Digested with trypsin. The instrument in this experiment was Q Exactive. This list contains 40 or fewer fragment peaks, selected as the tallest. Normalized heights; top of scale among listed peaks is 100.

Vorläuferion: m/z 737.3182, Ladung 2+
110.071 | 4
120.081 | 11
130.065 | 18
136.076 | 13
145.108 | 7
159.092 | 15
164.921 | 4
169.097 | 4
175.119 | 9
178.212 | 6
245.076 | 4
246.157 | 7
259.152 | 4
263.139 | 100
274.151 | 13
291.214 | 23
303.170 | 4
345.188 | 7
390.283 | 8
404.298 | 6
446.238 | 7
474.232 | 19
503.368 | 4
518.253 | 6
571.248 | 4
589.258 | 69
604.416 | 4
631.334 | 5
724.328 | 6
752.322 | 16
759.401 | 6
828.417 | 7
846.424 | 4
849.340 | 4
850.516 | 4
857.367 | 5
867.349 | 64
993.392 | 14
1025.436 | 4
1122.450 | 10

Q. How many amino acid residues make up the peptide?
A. Number of residues: 11.

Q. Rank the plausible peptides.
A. (+144.10)-EAEDYDWSAPF - firm, 99%

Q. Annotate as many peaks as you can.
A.
263.139 y2
274.151 b1
345.188 b2
474.232 b3
589.258 b4
752.322 b5
867.349 b6
571.248 b4-H2O
849.340 b6-H2O
1122.450 b8-H2O
246.157 a1
446.238 a3
724.328 a5
169.097 AP internal
245.076 ED internal
120.081 Imm-F
136.076 Imm-Y
159.092 Imm-W
145.108 cleaved tag